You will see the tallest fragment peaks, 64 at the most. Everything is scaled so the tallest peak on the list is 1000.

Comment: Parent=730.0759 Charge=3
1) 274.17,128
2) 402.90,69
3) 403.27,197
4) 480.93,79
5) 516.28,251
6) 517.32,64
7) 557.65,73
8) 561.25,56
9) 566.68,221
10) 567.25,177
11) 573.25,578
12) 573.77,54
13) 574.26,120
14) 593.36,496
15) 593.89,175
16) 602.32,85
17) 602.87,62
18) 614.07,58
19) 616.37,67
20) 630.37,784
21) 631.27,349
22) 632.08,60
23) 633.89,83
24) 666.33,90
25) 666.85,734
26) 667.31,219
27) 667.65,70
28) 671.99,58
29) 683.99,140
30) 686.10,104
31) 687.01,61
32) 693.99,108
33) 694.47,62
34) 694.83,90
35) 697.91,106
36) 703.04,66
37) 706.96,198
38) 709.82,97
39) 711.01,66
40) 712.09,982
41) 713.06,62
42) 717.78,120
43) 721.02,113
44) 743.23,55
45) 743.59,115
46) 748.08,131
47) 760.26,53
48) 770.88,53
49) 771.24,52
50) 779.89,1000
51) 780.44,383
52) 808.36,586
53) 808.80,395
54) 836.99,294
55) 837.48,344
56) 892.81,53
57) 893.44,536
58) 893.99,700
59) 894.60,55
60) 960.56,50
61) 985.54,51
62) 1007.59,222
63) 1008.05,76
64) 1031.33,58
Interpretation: (tmtpro)-AVDAVAEATAELLGGIEVR [0.90]
Molecular formula: C89[13C]7H163N23[15N]2O32; Calculated mass: 2187.2072 Da; Bond coverage: 10 of 18; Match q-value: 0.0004; Organism: Streptomyces formicae; Residues whose order the peaks leave open: A1-E7, A8-T9
Explained peaks: 274.17 y(2), 403.27 y(3), 516.28 y(4), 517.32 y(4) isotope, 566.68 b(9)++, 573.25 y(5), 593.36 b(10)-H2O++, 602.32 b(10)++, 630.37 y(6), 631.27 y(6) isotope, 666.85 b(11)++, 770.88 b(13)-H2O++, 779.89 b(13)++, 808.36 b(14)++, 836.99 b(15)++, 893.99 b(16)++, 960.56 b(7), 985.54 y(9), 1007.59 b(18)++

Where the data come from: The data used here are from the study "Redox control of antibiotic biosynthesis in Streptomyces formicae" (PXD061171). The sample is from Streptomyces formicae. The study examines how the formicamycin biosynthetic gene cluster in Streptomyces formicae is regulated by its pathway-specific regulators, including the redox-sensitive MarR-family repressor ForJ. Whole-cell proteomics compared wild type with a forJ deletion mutant grown on solid medium, using TMT16plex multiplexing with high-pH reversed-phase fractionation. Sample details: material: whole-cell biomass; medium: SFM agar; time: 5 days growth. Proteins were cut into peptides with trypsin. Setup: Orbitrap Eclipse, CID. Expect fragment mass errors of up to 0.5 m/z.